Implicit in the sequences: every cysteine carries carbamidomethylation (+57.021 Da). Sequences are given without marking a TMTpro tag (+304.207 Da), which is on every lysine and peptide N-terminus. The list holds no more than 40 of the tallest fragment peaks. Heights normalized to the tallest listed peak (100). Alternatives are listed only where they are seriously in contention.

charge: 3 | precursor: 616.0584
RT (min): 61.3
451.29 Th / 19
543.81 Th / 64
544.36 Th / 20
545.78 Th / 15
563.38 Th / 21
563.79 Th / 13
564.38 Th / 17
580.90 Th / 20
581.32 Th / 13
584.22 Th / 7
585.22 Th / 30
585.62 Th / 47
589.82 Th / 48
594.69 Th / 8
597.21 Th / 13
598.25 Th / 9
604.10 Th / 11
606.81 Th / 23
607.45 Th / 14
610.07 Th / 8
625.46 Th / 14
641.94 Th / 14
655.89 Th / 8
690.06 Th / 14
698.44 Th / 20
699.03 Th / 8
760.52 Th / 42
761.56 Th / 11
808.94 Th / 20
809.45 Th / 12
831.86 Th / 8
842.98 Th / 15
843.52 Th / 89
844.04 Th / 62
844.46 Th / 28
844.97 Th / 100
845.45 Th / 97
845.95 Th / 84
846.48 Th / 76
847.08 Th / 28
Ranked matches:
#1 YEGKPVLK 0.90
Modified residues: only the fixed ones
Molecular formula: C68[13C]21H147N13[15N]6O21
Calculated monoisotopic mass: 1845.1546 Da
Matched intensity: 18%
Bonds covered: 4 of 7
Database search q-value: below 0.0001
Source protein: Lon-like protease with PDZ domain (KY5_3077c, A0A291Q9D9)
Residues: 50-57
Taxon: Streptomyces formicae
Observed mass: 1845.153 Da
Assignments:
m/z 451.29: y1
m/z 543.81: b4++
m/z 597.21: b2 or y5++
m/z 610.07: p-H2O+++
m/z 625.46: y6++
m/z 641.94: b6++
m/z 698.44: b7++
m/z 760.52: y4
m/z 761.56: y4 iso1

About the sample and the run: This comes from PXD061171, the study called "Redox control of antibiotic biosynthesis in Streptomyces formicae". Organism(s): Streptomyces formicae. Sample conditions: material: whole-cell biomass; medium: SFM agar; time: 5 days growth. The sample was digested using trypsin. Mass spectrometer Orbitrap Eclipse, fragmentation CID. MS2 resolution: low (0.5 m/z tolerance).